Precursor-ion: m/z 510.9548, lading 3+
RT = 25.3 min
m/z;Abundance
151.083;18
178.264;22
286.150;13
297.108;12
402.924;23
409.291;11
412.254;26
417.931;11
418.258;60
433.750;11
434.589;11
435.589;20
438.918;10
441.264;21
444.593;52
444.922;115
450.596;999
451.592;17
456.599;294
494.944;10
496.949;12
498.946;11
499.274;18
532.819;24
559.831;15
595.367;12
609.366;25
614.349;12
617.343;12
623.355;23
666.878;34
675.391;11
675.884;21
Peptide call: [+42.0106]-SRPVRNRKVVDY (90%)
Molecular formula: C66H111N23O19; Share of listed intensity explained: 7%; Cleavages seen: 3 of 11; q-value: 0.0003; From protein: Nuclear ubiquitous casein and cyclin-dependent kinase substrate 1 (NUCKS1, Q9H1E3); Residues: 2-13; Observed mass: 1529.843 Da
Ion assignments: b2 at 286.150, y2 at 297.108, b9-NH3²⁺ at 559.831, b10-NH3²⁺ at 609.366, y10-H2O²⁺ at 614.349, y10²⁺ at 623.355, b11-NH3²⁺ at 666.878, b11²⁺ at 675.391

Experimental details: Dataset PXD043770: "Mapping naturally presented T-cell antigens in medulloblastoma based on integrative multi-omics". Source species: Homo sapiens. Experimental condition: material: brain tumor tissue; clinical group: medulloblastoma; extract: HLA class I immunoprecipitation (W6/32). Was there a digestion step? No, the peptides were measured without protease treatment. Note that the data were acquired on Orbitrap Fusion Lumos with CID fragmentation.